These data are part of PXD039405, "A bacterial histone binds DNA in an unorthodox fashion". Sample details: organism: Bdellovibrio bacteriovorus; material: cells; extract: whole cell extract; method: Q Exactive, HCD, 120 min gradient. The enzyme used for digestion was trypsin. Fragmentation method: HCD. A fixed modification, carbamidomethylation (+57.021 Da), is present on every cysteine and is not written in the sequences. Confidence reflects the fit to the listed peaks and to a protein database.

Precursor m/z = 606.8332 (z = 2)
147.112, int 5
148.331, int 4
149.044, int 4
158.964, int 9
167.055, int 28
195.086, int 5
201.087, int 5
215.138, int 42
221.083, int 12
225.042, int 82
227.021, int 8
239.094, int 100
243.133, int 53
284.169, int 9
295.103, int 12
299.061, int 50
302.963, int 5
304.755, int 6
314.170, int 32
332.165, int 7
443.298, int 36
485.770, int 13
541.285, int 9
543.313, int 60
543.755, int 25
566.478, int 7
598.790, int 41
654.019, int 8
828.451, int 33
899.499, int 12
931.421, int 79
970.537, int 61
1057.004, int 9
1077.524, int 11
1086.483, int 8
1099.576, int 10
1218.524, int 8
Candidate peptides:
#1 IEAAEQQPAKK 99%
Mods: none | Chemical formula: C52H89N15O18 | Calculated mass: 1211.6510 Da | Cleavages seen: 6 of 10 | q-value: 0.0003 | Protein: ATP synthase epsilon chain (atpC, Q6MGM8) | Residues: 130-140 | Precursor neutral mass: 1211.652 Da | Residues the ladder does not order: E5-Q7, P8-K10
Peak identities: 970.537: y9 | 243.133: b2 | 215.138: a2 | 443.298: y4 | 828.451: y7 | 314.170: b3 | 485.770: y9(2+) | 899.499: y8 | 1099.576: y10 | 541.285: y10-H2O(2+) | 147.112: y1